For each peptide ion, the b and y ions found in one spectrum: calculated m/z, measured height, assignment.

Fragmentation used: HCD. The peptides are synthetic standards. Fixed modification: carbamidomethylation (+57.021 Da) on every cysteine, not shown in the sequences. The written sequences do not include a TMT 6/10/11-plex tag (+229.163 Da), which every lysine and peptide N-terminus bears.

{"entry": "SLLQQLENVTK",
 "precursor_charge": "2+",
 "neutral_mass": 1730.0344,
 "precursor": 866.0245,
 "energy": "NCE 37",
 "ms2": [[317.202, 67.0, "b1"], [376.276, 100.0, "y1"], [430.286, 96.0, "b2"], [477.323, 73.0, "y2"], [543.370, 78.0, "b3"], [576.392, 26.0, "y3"], [671.429, 64.0, "b4"], [690.435, 43.0, "y4"], [799.488, 58.0, "b5"], [819.477, 37.0, "y5"], [912.572, 26.0, "b6"], [932.561, 33.0, "y6"], [1041.614, 24.0, "b7"], [1060.620, 20.0, "y7"], [1155.657, 23.0, "b8"], [1188.679, 18.0, "y8"], [1254.725, 13.0, "b9"], [1301.763, 12.0, "y9"], [1355.773, 7.0, "b10"], [1414.847, 5.0, "y10"]]}

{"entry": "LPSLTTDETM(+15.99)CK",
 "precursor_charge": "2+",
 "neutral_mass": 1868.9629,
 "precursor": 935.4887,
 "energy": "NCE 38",
 "ms2": [[343.254, 100.0, "b1"], [376.276, 21.0, "y1"], [440.307, 3.0, "b2"], [527.339, 8.0, "b3"], [536.306, 14.0, "y2"], [640.423, 5.0, "b4"], [683.342, 2.0, "y3"], [741.471, 3.0, "b5"], [784.389, 2.0, "y4"], [842.518, 1.0, "b6"], [913.432, 1.0, "y5"], [957.545, 7.0, "b7"], [1086.588, 2.0, "b8"], [1187.636, 1.0, "b9"], [1230.554, 1.0, "y8"]]}

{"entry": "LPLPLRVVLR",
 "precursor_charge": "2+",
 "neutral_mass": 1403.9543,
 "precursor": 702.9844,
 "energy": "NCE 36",
 "ms2": [[175.119, 44.0, "y1"], [288.203, 3.0, "y2"], [343.254, 100.0, "b1"], [387.271, 2.0, "y3"], [426.793, 2.0, "y7²⁺"], [440.307, 4.0, "b2"], [460.318, 5.0, "b6²⁺"], [509.852, 2.0, "b7²⁺"], [531.861, 30.0, "y9²⁺"], [553.391, 15.0, "b3"], [559.387, 5.0, "b8²⁺"], [615.929, 10.0, "b9²⁺"], [763.528, 3.0, "b5"], [852.578, 9.0, "y7"], [965.662, 2.0, "y8"], [1062.715, 59.0, "y9"], [1117.766, 4.0, "b8"], [1230.850, 24.0, "b9"]]}

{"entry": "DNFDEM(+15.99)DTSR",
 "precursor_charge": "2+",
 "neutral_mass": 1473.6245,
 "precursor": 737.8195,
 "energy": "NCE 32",
 "ms2": [[175.119, 22.0, "y1"], [262.151, 9.0, "y2"], [345.197, 31.0, "b1"], [363.199, 100.0, "y3"], [459.240, 11.0, "b2"], [478.226, 7.0, "y4"], [606.308, 11.0, "b3"], [625.261, 6.0, "y5"], [721.335, 84.0, "b4"], [754.304, 28.0, "y6"], [850.378, 31.0, "b5"], [869.331, 4.0, "y7"], [997.413, 5.0, "b6"], [1112.440, 25.0, "b7"], [1130.442, 9.0, "y9"], [1213.488, 4.0, "b8"], [1300.520, 5.0, "b9"]]}

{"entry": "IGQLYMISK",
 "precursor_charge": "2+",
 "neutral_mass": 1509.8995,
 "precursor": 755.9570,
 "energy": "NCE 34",
 "ms2": [[343.254, 100.0, "b1"], [376.276, 79.0, "y1"], [400.276, 28.0, "b2"], [463.308, 85.0, "y2"], [528.334, 80.0, "b3"], [576.392, 51.0, "y3"], [641.418, 67.0, "b4"], [707.432, 67.0, "y4"], [804.482, 63.0, "b5"], [870.496, 73.0, "y5"], [935.522, 61.0, "b6"], [983.580, 39.0, "y6"], [1048.606, 51.0, "b7"], [1135.638, 17.0, "b8"], [1168.660, 96.0, "y8"]]}